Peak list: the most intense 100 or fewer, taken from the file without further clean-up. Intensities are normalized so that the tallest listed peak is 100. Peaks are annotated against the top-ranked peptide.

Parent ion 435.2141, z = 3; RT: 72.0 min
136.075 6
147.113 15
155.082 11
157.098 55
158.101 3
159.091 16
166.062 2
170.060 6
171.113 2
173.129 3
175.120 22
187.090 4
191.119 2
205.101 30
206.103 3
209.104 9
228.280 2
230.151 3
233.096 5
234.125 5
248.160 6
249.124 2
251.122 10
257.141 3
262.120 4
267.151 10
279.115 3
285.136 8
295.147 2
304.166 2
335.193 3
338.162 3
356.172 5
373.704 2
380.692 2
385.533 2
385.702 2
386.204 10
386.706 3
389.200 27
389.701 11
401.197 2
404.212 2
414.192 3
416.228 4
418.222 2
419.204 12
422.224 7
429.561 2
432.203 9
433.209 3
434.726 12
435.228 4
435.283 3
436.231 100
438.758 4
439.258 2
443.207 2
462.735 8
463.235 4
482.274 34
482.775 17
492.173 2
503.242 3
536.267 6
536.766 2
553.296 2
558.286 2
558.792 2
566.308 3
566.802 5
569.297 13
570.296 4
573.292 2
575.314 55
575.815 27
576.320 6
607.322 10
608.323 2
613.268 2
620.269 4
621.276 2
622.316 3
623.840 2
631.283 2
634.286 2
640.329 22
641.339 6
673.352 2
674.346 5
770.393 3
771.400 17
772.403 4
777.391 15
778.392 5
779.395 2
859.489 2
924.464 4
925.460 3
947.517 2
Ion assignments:
y(1) +K: 147.113
y(2) +T: 248.160
y(3) +S: 335.193
y(4) +S: 422.224
y(5) +F: 569.297
y(6) +A: 640.329
y(7) +H: 777.391
y(7)²⁺: 389.200
y(8) +F: 924.464
y(8)²⁺: 462.735
y(9)²⁺ +F: 536.267
b(2) +TM: 233.096
y(2)-H2O: 230.151
y(3)-H2O²⁺: 159.091
y(4)-H2O: 404.212
y(6)-H2O: 622.316
y(7)-NH3²⁺: 380.692
a(2): 205.101
internal FHA: 356.172
internal FFH: 432.203
internal HAFS: 443.207
internal FFHA: 503.242
a(2) isotope: 206.103
y(7)²⁺ isotope: 389.701
internal FFH isotope: 433.209
y(8)²⁺ isotope: 463.235
y(9)²⁺ isotope: 536.766
y(5) isotope: 570.296
y(6) isotope: 641.339
y(7) isotope: 778.392
y(7) 2nd isotope: 779.395
y(8) isotope: 925.460
Match: TMFFHAFSSTK
Chance of being right: 0.90
PTMs: none
Formula: C61H86N14O16S
Monoisotopic mass: 1302.6067 Da
Precursor error: +10.6 ppm
Matched intensity: 31%
Precursor neutral mass: 1302.620 Da

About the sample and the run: Species sampled: Bombyx mori. Sample details: material: whole animal; time: pupa, day 3 post-pupation; stage: pupa. Protease: trypsin. MS/MS on Orbitrap Exploris 480, fragmentation by HCD.